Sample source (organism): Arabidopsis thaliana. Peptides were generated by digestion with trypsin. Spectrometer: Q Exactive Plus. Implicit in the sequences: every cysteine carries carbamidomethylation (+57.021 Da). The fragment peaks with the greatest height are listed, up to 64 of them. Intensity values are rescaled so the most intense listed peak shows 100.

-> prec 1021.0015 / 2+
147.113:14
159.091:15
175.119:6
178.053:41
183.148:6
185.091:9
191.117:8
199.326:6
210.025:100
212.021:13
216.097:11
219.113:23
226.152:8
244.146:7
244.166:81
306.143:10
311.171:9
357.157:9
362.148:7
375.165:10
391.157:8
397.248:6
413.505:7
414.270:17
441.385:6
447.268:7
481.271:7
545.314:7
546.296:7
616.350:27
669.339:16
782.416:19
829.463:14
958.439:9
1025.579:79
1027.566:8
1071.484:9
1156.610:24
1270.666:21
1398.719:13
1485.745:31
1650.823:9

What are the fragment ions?
147.113 -> y1, 244.166 -> y2, 414.270 -> y4, 545.314 -> y5, 616.350 -> y6, 829.463 -> y8, 1025.579 -> y10, 1156.610 -> y11, 1270.666 -> y12, 1398.719 -> y13, 1485.745 -> y14, 219.113 -> b2, 306.143 -> b3, 397.248 -> y4-NH3, 375.165 -> b4-H2O, 191.117 -> a2, 216.097 -> int SQ, 311.171 -> int PVN

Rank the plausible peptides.
FASSYSQNMPVNVAMGIPK, confident, 99%